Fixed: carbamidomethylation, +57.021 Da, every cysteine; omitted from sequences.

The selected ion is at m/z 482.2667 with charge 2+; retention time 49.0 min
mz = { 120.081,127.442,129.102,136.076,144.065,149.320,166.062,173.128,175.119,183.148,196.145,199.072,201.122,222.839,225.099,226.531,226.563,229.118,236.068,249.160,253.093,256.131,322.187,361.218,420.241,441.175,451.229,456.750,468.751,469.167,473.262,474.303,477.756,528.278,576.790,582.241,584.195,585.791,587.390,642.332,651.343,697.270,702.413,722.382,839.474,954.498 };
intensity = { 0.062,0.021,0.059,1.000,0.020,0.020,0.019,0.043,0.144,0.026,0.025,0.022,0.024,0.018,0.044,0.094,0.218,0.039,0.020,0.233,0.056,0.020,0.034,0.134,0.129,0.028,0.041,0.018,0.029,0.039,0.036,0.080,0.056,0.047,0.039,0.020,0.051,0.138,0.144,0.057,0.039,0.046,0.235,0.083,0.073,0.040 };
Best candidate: QLASLEFR
Certainty: 90%
Modifications: none
Chemical formula: C43H70N12O13
Monoisotopic mass: 962.5185 Da
Cleavages seen: 5 of 7
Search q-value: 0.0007
Measured neutral mass: 962.519 Da
Order not fixed by the main ion series: Q1-L2, S4-L5
Marked peaks: [(175.119, "y1 +R"), (322.187, "y2 +F"), (451.229, "y3 +E"), (651.343, "y5 +SL"), (722.382, "y6 +A"), (473.262, "p-H2O++"), (120.081, "Imm-F")]

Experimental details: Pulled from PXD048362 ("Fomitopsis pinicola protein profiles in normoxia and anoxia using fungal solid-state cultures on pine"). Sample species: Fomitopsis pinicola. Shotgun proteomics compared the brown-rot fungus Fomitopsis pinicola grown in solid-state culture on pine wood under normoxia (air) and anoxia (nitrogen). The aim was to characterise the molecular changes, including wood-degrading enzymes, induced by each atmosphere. Proteins were subjected to digestion with trypsin. Tandem mass spectra were obtained on Orbitrap Exploris 480.